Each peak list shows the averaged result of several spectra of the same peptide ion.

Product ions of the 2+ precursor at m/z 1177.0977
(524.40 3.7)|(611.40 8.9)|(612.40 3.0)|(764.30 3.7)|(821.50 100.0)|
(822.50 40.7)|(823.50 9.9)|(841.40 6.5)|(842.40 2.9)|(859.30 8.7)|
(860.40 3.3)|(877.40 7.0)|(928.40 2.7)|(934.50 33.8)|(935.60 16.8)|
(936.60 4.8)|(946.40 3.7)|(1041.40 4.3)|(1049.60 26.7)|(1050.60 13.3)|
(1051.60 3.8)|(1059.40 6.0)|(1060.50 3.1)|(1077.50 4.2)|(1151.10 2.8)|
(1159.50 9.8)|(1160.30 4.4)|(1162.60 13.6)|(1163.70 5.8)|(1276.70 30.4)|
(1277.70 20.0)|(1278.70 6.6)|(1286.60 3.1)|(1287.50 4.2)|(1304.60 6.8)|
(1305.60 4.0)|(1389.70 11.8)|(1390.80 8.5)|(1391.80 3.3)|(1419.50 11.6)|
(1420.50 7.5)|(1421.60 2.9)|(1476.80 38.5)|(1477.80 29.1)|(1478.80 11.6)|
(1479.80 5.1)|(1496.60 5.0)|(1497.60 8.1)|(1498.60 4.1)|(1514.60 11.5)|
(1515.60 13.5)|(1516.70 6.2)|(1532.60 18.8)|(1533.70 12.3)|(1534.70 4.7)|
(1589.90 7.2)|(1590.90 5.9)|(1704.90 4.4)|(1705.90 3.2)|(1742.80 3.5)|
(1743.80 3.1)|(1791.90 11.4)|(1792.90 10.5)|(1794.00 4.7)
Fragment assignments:
  524.40 y4
  611.40 y5 +S
  821.50 y7 +PL
  934.50 y8 +L
  1049.60 y9 +D
  1162.60 y10 +L
  1276.70 y11 +N
  1389.70 y12 +L
  1476.80 y13 +S
  1589.90 y14 +I
  1704.90 y15 +D
  1791.90 y16 +S
  764.30 b9
  877.40 b10 +I
  1077.50 b12 +SL
  1304.60 b14 +NL
  1419.50 b15 +D
  1532.60 b16 +L
  1742.80 b18 +PL
  859.30 b10-H2O
  946.40 b11-H2O
  1059.40 b12-H2O
  1286.60 b14-H2O
  1287.50 b14-NH3
  1514.60 b16-H2O
  1515.60 b16-NH3
  612.40 y5 isotope
  822.50 y7 isotope
  860.40 b10-H2O isotope
  935.60 y8 isotope
  1050.60 y9 isotope
  1060.50 b12-H2O isotope
  1163.70 y10 isotope
  1277.70 y11 isotope
  1305.60 b14 isotope
  1390.80 y12 isotope
  1420.50 b15 isotope
  1477.80 y13 isotope
  1516.70 b16-NH3 isotope
  1533.70 b16 isotope
  1590.90 y14 isotope
  1705.90 y15 isotope
  1743.80 b18 isotope
  1792.90 y16 isotope
First choice: SGGSSSVSDISLNLDLPLSTTFR
Conf.: 99%
Elemental formula: C100H165N27O38; Monoisotopic mass: 2352.1809 Da; Backbone bonds with an ion: 12 of 22; Protein: HTH-type transcriptional repressor AllR (allR, P0ACN4)

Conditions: The sample was taken from Escherichia coli. The fragments were produced by CID. Fragment masses are of low resolution, good to about 0.5 m/z.